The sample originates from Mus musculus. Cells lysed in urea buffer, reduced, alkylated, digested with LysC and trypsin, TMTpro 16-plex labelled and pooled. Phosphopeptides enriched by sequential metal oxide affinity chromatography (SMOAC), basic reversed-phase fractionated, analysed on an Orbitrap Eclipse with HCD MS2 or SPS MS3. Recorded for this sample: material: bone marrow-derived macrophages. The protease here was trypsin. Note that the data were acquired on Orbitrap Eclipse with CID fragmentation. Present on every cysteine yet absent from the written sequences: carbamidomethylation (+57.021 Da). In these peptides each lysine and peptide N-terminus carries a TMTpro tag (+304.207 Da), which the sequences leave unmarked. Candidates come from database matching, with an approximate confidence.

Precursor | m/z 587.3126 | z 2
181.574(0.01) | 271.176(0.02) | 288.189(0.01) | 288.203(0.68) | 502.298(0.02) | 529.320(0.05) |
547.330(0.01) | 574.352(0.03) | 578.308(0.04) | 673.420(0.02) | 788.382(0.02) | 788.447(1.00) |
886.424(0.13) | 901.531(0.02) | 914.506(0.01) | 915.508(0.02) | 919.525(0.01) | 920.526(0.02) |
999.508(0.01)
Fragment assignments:
288.203  y2 +IR
502.298  y4 +VD
886.424  b5
999.508  b6 +I
271.176  y2-NH3
574.352  b3-H3PO4
673.420  b4-H3PO4
788.447  b5-H3PO4
901.531  b6-H3PO4
578.308  precursor-H2O++
Matches:
#1 S(ph)ISVDIR | 55%
#2 SIS(ph)VDIR | 40%
Source protein: Ankyrin repeat domain-containing protein 11 (Ankrd11, E9Q4F7)
Residues: 1775-1781
Measured neutral mass: 1172.611 Da